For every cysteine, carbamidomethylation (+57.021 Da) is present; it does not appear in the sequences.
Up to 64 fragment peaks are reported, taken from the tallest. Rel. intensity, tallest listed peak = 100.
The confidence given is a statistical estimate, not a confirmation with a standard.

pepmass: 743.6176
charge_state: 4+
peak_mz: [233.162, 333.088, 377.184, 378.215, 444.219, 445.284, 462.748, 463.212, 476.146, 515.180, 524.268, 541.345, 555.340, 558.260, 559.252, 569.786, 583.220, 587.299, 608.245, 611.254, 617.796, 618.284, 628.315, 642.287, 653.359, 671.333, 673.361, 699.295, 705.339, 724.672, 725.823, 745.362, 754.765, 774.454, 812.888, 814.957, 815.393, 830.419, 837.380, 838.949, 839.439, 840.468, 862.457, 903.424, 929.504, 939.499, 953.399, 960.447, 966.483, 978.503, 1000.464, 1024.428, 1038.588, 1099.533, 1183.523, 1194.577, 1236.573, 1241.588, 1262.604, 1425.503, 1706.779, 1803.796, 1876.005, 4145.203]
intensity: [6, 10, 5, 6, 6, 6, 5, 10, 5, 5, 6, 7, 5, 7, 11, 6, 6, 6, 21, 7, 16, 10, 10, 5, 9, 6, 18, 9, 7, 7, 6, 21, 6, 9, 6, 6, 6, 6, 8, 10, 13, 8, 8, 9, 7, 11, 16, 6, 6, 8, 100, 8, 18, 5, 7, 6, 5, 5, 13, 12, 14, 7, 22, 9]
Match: GEWIKPGAVVIDCGINYVPDDTKPN[Deamidated]GR [probable]
Elemental formula: C131H203N35O42S | Calculated monoisotopic mass: 2970.4546 Da | Intensity explained: 32% | Backbone bonds with an ion: 9 of 26 | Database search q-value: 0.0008 | Source protein: C-1-tetrahydrofolate synthase, cytoplasmic (Mthfd1, Q922D8) | Residues: 224-250 | Stretches of unproven order: G1-A8, V9-D12, C13-G14, I15-N16, T22-K23, P24-R27
Fragment assignments: 1000.464 y9 | 745.362 y13(2+) | 673.361 y6 | 1706.779 y15 | 1262.604 y11 | 839.439 b8 | 903.424 y8 | 1803.796 y16-H2O | 444.219 y4 | 1099.533 y10

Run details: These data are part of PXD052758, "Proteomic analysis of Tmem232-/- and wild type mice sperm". This one is from Mus musculus. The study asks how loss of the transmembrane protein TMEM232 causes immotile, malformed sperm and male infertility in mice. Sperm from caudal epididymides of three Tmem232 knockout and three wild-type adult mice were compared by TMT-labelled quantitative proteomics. Experimental condition: material: sperm from caudal epididymis; time: 8 weeks old; multiplexed genotypes: Tmem232 knockout and wild type. The protease used was trypsin. Source instrument: timsTOF Pro. The peak lists were processed by MaxQuant, which moves fragments of known charge to their 1+ m/z.